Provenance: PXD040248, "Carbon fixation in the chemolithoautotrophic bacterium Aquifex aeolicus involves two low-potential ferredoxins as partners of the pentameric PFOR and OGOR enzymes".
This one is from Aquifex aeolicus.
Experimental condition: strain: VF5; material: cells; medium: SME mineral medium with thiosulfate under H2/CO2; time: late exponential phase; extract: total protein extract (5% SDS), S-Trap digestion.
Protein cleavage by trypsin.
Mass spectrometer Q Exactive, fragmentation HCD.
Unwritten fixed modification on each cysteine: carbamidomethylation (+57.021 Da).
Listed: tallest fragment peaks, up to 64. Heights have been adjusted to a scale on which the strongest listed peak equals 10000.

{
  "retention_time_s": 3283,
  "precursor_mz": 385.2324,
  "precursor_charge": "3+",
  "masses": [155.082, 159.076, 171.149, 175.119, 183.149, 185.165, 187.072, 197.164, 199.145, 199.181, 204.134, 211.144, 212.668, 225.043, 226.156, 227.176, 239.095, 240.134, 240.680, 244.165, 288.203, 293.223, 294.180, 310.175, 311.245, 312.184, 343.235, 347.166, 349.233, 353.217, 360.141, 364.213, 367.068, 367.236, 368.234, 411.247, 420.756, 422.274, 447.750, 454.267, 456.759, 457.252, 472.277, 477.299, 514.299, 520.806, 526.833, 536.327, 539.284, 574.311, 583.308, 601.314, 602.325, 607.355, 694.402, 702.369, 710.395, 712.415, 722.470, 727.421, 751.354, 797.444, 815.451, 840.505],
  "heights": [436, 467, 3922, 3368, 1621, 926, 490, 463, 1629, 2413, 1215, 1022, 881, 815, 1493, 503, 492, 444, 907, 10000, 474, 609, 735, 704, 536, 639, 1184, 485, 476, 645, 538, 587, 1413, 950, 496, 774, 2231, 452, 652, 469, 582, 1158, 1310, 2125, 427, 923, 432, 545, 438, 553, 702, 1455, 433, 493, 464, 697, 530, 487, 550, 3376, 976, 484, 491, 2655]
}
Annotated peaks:
mz,ion
244.165,y2
343.235,y3
472.277,y4
601.314,y5
702.369,y6
815.451,y7
456.759,y8^2
520.806,y9^2
226.156,y2-H2O
454.267,y4-H2O
583.308,y5-H2O
797.444,y7-H2O
447.750,y8-H2O^2
311.245,a3
360.141,internal-TEE
Call: LKPLTEEVPK
Reliability: secure
Modified residues: none
Chemical formula: C53H92N12O16
Precursor error: -0.0 ppm
Intensity explained: 30%
Cleavages seen: 8 of 9
Species: Aquifex aeolicus
Observed mass: 1152.675 Da
Order taken from the database: P9-K10